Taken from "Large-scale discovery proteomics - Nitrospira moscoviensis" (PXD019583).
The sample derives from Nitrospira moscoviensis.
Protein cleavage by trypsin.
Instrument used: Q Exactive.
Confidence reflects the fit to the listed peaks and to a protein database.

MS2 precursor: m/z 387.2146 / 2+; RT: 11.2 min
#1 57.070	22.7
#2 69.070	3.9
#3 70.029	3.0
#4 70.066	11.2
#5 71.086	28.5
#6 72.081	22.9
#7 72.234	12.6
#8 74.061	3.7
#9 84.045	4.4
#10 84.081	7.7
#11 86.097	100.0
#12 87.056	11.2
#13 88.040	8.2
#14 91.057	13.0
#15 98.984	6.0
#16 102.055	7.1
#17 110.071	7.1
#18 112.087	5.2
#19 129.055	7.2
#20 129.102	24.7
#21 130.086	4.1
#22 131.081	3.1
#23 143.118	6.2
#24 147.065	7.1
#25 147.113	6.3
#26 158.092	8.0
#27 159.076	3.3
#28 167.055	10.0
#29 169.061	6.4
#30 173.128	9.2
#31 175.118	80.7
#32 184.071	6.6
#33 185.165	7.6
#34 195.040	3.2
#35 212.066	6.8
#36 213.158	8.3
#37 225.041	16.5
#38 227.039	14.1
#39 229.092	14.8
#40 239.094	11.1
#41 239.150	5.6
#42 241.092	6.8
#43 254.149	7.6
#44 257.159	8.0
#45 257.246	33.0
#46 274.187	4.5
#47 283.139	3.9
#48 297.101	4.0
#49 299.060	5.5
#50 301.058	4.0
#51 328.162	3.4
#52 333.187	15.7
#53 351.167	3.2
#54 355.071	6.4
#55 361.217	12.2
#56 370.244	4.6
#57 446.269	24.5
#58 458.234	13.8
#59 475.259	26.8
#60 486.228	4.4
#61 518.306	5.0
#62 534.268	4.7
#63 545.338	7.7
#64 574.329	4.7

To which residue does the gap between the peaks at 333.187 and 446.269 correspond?
The difference is 113.082, which corresponds to leucine or isoleucine (L/I), residue mass 113.084.

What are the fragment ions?
- 175.118: y1 +R
- 333.187: y3 +GT
- 446.269: y4 +L
- 545.338: y5 +V
- 229.092: b2 +NN
- 328.162: b3 +V
- 158.092: y1-NH3
- 212.066: b2-NH3
- 87.056: a1
- 72.081: immonium V
- 74.061: immonium T
- 86.097: immonium L/I
- 112.087: immonium R-NH3

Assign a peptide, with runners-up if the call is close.
1. NNVLGTR: 0.98

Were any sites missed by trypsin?
None.

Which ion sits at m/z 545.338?
m/z: 545.338 | Ion: y5 | Description: the last 5 residues (VLGTR), charge 1+

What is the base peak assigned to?
m/z 86.097 corresponds to immonium L/I, i.e. the immonium ion of leucine or isoleucine.

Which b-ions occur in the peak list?
b2 and b3.